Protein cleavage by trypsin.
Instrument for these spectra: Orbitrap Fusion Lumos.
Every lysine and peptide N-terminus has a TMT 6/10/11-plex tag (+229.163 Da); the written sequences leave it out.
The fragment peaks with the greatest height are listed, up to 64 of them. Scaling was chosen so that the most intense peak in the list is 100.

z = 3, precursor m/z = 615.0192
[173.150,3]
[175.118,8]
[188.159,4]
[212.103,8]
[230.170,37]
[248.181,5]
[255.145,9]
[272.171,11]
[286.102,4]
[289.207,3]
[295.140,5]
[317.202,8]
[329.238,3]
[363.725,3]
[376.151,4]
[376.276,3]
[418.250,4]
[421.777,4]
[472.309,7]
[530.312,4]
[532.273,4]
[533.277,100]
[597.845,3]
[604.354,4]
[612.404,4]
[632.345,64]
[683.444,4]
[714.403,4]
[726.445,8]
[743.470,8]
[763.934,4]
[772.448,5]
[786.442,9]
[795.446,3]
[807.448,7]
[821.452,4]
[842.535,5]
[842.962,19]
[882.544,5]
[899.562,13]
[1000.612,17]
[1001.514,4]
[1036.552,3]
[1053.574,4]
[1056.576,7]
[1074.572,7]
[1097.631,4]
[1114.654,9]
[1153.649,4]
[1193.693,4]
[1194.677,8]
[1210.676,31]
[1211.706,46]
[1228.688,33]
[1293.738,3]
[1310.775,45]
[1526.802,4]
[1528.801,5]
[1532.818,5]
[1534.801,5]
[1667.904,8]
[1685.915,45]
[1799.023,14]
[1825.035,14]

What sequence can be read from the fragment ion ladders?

Precursor neutral mass is 1842.036 Da (m/z 615.0192, charge state 3+).

y series | from C-terminus | start H2O + H+ (19.018):
y1 175.118: +156.100 = R
y2 272.171: +97.053 = P
y4 743.470: +471.299 = a gap consistent with K(+229.16) + N
y5 842.535: +99.065 = V
y6 899.562: +57.027 = G
y7 1000.612: +101.050 = T
y8 1114.654: +114.042 = N
y9 1211.706: +97.052 = P
y10 1310.775: +99.069 = V
From the last y ion up to MH+: 532.27 = an unread stretch

Start at 1.007 (a proton) and follow the b series from the N-terminus:
b1 317.202: +316.195 = S with the terminal +229.16
b2 418.250: +101.048 = T
b3 533.277: +115.027 = D
b4 632.345: +99.068 = V
b ion 1001.514: +369.169 = an unread stretch

These singly charged ions give only part of the sequence: STDVPNTGV<471.299>PR.

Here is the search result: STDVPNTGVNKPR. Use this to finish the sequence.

NK[+229.1629] weighs 471.301, for the gap of 471.299.
The whole peptide comes to 1842.037 Da, against 1842.036 measured.

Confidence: 99%
Peaks accounted for: 533.28: b_3, 632.35: b_4, 1211.71: y_9, 1310.78: y_10, 230.17: intact tag, 1000.61: y_7, 899.56: y_6, 272.17: y_2, 1114.65: y_8, 255.15: y_2-NH3, 786.44: b_11 2+, 175.12: y_1, 1194.68: y_9-NH3, 317.20: b_1, 726.45: y_4-NH3, 212.10: PN internal, 743.47: y_4, 472.31: NK internal, 882.54: y_6-NH3, 842.54: y_5, 1097.63: y_8-NH3, 604.35: a_4, 1001.51: b_8, 418.25: b_2, 763.93: y_12 2+, 1193.69: y_9-H2O, 612.40: y_3-NH3, 421.78: y_5 2+, 1293.74: y_10-NH3, 289.21: a_1, 597.85: y_9-NH3 2+, 363.73: y_4-NH3 2+